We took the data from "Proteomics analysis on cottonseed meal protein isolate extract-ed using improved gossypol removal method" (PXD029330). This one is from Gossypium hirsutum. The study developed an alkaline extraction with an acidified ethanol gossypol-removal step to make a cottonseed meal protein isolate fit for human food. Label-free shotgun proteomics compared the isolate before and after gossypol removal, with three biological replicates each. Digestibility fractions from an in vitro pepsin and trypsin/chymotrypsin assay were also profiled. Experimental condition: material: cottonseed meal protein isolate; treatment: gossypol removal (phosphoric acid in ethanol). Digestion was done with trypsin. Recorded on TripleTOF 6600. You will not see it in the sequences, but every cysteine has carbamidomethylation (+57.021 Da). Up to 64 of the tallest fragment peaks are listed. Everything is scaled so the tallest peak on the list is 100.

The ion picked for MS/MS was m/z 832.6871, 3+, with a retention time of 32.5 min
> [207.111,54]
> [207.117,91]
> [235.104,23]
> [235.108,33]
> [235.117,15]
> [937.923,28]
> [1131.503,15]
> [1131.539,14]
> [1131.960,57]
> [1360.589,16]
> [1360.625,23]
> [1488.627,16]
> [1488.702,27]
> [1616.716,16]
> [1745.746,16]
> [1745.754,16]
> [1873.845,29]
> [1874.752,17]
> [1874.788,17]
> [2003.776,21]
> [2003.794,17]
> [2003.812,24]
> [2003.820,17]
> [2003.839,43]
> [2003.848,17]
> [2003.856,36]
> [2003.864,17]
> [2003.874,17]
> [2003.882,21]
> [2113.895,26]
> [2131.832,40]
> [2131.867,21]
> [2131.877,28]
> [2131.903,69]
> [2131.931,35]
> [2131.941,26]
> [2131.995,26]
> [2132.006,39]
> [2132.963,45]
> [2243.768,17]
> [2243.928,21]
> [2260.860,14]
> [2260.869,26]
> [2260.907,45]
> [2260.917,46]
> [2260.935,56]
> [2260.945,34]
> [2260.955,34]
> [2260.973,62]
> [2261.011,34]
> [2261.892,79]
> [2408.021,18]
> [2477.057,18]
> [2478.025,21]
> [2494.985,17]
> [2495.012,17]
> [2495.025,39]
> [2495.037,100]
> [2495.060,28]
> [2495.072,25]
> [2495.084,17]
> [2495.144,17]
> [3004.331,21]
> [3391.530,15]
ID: SFEEEEEQQQEQEQEEERR
Posterior probability: 65%
Other candidates: something unlisted 35%
Measured neutral mass: 2495.039 Da
Annotation: 207.11 (a2) | 235.11 (b2) | 937.92 (y14^2) | 1360.63 (y10) | 1616.72 (y12) | 1745.75 (y13) | 1874.79 (y14) | 2003.86 (y15) | 2243.93 (y17-H2O)